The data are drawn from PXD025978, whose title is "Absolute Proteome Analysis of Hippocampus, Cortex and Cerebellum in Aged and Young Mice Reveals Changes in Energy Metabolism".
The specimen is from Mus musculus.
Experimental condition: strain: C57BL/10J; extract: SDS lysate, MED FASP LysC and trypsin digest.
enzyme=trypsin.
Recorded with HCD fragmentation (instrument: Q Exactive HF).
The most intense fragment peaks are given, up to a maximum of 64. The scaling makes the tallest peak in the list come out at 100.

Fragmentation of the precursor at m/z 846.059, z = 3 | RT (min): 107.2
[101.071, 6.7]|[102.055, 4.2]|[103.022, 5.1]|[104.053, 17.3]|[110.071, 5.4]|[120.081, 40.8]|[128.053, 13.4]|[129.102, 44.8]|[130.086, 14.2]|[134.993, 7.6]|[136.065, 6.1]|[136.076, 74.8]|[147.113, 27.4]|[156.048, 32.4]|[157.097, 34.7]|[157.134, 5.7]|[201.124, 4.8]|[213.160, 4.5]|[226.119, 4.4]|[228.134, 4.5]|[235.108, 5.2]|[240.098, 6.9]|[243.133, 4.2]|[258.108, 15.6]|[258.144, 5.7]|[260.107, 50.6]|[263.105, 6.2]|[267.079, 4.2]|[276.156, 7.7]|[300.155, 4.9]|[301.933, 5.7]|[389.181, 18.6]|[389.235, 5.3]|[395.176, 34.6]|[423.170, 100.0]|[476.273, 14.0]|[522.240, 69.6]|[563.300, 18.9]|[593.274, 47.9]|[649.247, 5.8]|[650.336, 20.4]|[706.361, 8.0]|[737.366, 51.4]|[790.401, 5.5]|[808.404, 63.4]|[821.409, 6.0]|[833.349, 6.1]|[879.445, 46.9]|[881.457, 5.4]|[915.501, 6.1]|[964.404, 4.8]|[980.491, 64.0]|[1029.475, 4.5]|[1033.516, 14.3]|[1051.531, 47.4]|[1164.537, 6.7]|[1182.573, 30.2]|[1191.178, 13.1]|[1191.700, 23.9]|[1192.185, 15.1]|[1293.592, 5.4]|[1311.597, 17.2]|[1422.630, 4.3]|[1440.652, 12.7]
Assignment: (carb)-LCYVALDFEQEMATAASSSSLEK - very likely, 90%
PTMs: carbamylation on the N-terminus
Elemental formula: C108H170N26O40S2
Calculated mass: 2535.1509 Da
Matched intensity: 82%
Cleavages seen: 19 of 22
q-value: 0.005
Fragment annotation: b3 (423.17), Imm-Y (136.08), b4 (522.24), y10 (980.49), y8 (808.40), y7 (737.37), b2 (260.11), b5 (593.27), y11 (1051.53), y9 (879.45), a1 (129.10), Imm-F (120.08), b1 (157.10), a3 (395.18), y12 (1182.57), y1 (147.11), y6 (650.34), y5 (563.30), Imm-M (104.05), y13 (1311.60), int EQ (258.11), y11-H2O (1033.52), y1-NH3 (130.09), y4 (476.27), b6 (706.36), y2 (276.16), int EQ-H2O (240.10), Imm-Q (101.07), int DF (263.11), y2-H2O (258.14), y8-H2O (790.40), y13-H2O (1293.59), y3 (389.24), int DF-CO (235.11), int ALD (300.16), int SL (201.12), y14-NH3 (1422.63), Imm-E (102.06), int LE (243.13), int CY (267.08)